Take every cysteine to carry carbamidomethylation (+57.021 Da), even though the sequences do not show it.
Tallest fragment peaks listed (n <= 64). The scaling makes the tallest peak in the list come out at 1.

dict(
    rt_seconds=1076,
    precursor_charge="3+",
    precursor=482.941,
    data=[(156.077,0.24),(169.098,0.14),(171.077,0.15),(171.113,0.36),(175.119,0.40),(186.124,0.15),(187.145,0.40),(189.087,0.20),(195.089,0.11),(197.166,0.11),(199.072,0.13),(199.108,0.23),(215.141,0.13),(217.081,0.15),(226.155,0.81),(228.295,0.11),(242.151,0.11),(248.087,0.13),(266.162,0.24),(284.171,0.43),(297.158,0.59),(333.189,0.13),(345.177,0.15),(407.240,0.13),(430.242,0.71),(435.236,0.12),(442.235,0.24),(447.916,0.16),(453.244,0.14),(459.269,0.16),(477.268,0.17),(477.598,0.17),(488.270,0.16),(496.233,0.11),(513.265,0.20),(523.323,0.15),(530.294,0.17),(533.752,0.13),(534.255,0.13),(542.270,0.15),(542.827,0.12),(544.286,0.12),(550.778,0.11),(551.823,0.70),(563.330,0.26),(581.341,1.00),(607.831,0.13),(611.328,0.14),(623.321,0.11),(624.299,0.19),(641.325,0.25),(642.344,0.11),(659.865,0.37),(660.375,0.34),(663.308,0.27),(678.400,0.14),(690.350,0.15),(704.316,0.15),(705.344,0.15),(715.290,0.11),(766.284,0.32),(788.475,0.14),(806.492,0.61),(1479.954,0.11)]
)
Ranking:
* KSEPAQPKPTVHK 99%
PTMs: none | Monoisotopic mass: 1445.7991 Da | Explained intensity: 47% | Backbone bonds with an ion: 7 of 12 | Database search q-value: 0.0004
Peak annotations: 581.341 [y5] | 551.823 [y10++] | 806.492 [y7] | 297.158 [int PAQ] | 284.171 [y2] | 659.865 [y12++] | 563.330 [y5-H2O] | 641.325 [b6] | 442.235 [b4] | 266.162 [y2-H2O] | 199.108 [b2-NH3] | 513.265 [b5] | 624.299 [b6-NH3] | 477.598 [parent-NH3+++ M+1] | 477.268 [parent-NH3+++] | 459.269 [y8-NH3++] | 523.323 [int PKPTV] | 345.177 [b3] | 788.475 [y7-H2O] | 607.831 [y11-NH3++] | 542.827 [y10-H2O++] | 435.236 [int PTVH] | 496.233 [b5-NH3] | 623.321 [b6-H2O] | 642.344 [b12-NH3++]

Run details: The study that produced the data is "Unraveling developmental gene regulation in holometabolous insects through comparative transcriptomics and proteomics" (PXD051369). In terms of species, the sample is from Bombyx mori. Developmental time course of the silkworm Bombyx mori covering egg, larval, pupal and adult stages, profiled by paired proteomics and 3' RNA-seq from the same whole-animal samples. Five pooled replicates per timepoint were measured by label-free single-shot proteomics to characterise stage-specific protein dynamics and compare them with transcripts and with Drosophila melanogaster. Recorded for this sample: material: whole animal; time: pupa, day 3 post-pupation; stage: pupa. The peptides come from proteins digested with trypsin. The spectra come from Orbitrap Exploris 480, and fragmentation was by HCD.